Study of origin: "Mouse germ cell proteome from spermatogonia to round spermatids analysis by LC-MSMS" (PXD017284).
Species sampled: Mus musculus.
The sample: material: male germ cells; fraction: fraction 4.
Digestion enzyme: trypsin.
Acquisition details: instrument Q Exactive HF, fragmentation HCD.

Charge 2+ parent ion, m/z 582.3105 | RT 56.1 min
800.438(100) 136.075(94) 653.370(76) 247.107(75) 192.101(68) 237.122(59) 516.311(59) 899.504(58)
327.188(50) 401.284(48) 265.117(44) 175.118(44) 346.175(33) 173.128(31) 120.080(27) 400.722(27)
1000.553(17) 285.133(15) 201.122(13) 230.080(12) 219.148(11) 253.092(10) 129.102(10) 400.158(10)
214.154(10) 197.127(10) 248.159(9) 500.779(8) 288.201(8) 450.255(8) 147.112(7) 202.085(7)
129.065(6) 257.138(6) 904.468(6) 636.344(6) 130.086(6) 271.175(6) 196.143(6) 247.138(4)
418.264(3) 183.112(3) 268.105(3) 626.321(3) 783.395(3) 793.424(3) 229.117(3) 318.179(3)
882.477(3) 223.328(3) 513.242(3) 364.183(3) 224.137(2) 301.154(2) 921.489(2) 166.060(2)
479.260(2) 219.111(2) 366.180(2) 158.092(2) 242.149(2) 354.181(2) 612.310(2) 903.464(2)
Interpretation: YTVFHDLIR (99%)
PTMs: none
Molecular formula: C55H82N14O14
Calculated monoisotopic mass: 1162.6135 Da
Error: -6.1 ppm
Share of listed intensity explained: 82%
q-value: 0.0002
Protein: Cyclin-G-associated kinase (Gak, Q99KY4)
Residues: 285-293
Species: Mus musculus
Assignments:
175.118	y1 +R
288.201	y2 +I
401.284	y3 +L
516.311	y4 +D
653.370	y5 +H
327.188	y5++
800.438	y6 +F
400.722	y6++
899.504	y7 +V
450.255	y7++
1000.553	y8 +T
500.779	y8++
265.117	b2 +YT
364.183	b3 +V
158.092	y1-NH3
271.175	y2-NH3
636.344	y5-NH3
882.477	y7-NH3
247.107	b2-H2O
346.175	b3-H2O
237.122	a2
173.128	int. TV-CO
183.112	int. TV-H2O
201.122	int. TV
229.117	int. DL
253.092	int. HD
257.138	int. FH-CO
285.133	int. FH
400.158	int. FHD
479.260	int. HDLI
513.242	int. FHDL
120.080	F immonium
136.075	Y immonium